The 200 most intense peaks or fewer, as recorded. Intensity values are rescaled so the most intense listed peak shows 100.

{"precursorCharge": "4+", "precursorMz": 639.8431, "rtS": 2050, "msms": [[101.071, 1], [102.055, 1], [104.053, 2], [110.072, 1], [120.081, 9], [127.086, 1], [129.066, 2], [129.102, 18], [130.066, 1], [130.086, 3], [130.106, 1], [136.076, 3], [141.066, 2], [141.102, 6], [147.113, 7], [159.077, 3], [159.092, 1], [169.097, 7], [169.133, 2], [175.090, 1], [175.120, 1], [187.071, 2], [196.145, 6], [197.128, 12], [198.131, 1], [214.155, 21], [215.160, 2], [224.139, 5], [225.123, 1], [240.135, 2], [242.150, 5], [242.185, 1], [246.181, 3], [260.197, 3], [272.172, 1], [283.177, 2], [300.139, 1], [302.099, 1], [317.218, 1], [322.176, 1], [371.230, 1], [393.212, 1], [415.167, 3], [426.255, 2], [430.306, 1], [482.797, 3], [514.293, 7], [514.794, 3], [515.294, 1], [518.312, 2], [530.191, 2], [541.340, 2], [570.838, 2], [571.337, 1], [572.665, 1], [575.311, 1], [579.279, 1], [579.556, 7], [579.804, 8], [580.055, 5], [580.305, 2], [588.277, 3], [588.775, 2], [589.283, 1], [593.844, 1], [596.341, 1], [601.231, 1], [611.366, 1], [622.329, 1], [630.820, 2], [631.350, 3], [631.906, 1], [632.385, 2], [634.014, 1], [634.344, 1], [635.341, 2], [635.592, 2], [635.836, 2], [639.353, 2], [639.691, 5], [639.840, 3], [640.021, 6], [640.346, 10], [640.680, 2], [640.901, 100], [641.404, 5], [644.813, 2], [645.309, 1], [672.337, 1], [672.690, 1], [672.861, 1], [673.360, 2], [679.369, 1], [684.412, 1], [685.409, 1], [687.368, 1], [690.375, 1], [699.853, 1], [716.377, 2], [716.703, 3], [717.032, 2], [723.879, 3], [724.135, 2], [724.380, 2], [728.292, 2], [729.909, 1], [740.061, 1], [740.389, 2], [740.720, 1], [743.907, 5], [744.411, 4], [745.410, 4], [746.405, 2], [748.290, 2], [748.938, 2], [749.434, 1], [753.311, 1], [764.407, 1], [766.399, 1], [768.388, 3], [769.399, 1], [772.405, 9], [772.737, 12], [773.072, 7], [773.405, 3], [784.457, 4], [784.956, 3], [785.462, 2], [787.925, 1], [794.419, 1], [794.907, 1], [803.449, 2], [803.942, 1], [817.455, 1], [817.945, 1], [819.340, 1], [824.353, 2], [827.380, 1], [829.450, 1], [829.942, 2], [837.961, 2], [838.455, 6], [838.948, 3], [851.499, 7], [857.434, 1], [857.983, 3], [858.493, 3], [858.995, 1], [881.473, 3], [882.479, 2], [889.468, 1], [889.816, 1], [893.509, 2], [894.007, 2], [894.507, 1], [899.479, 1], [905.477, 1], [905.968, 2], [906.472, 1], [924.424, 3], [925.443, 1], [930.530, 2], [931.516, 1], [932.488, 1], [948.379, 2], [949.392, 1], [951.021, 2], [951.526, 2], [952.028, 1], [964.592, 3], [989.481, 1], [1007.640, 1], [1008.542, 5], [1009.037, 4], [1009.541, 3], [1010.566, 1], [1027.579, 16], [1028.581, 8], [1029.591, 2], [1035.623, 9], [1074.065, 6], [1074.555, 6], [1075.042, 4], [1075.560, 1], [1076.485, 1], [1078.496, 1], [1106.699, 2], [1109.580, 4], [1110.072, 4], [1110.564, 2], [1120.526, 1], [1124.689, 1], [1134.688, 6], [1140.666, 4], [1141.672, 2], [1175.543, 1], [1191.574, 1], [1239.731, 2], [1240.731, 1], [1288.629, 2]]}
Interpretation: QLPAMDDAFAEKVLPGKNLEELK [very strong, 99%]
Mods: none
Molecular formula: C114H186N28O36S
Intensity explained: 44%
Bond coverage: 17 of 22
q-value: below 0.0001
Protein's organism: Akkermansia muciniphila
Neutral mass: 2555.343 Da
Fragment matches:
147.113 y1 +K
260.197 y2 +L
745.410 y6
930.530 y8 +GK
1027.579 y9 +P
514.293 y9(2+)
1140.666 y10 +L
570.838 y10(2+)
1239.731 y11 +V
684.412 y12(2+) +K
748.938 y13(2+) +E
784.457 y14(2+) +A
857.983 y15(2+) +F
893.509 y16(2+) +A
951.021 y17(2+) +D
1008.542 y18(2+) +D
672.690 y18(3+)
1074.065 y19(2+) +M
716.377 y19(3+)
1109.580 y20(2+) +A
740.061 y20(3+)
772.405 y21(3+) +P
579.556 y21(4+)
242.150 b2 +QL
129.102 y1-H2O
130.086 y1-NH3
242.185 y2-H2O
371.230 y3-H2O
611.366 y11-H2O(2+)
224.139 b2-H2O
225.123 b2-NH3
322.176 b3-NH3
393.212 b4-NH3
824.353 b8-H2O
101.071 a1
214.155 a2
635.341 precursor-H2O(4+)
635.592 precursor-NH3(4+)
639.840 precursor(4+)
141.102 PA-CO internal
159.077 DA-CO internal
169.097 PA internal
187.071 DA internal
283.177 PGK internal
300.139 PAM internal
302.099 DDA internal
415.167 PAMD internal
530.191 PAMDD internal
601.231 PAMDDA internal
102.055 Imm-E
104.053 Imm-M
120.081 Imm-F
130.106 y1-H2O iso1
215.160 a2 iso1
514.794 y9(2+) iso1
515.294 y9(2+) iso2
571.337 y10(2+) iso1
579.804 y21(4+) iso1
580.055 y21(4+) iso2
580.305 y21(4+) iso3
740.389 y20(3+) iso1
740.720 y20(3+) iso2
749.434 y13(2+) iso1
772.737 y21(3+) iso1
773.072 y21(3+) iso2
773.405 y21(3+) iso3
784.956 y14(2+) iso1
785.462 y14(2+) iso2
894.007 y16(2+) iso1
894.507 y16(2+) iso2
951.526 y17(2+) iso1
952.028 y17(2+) iso2
1009.037 y18(2+) iso1
1009.541 y18(2+) iso2
1028.581 y9 iso1
1029.591 y9 iso2
1141.672 y10 iso1
1240.731 y11 iso1

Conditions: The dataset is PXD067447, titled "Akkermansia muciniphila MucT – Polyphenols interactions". Origin (species): Akkermansia muciniphila ATCC BAA-835. Recorded for this sample: strain: MucT (ATCC BAA-835); material: cells; medium: basal medium; treatment: vehicle control; time: 12 h. Digestion protease: trypsin. Precursors were fragmented using HCD; instrument: Orbitrap Exploris 480.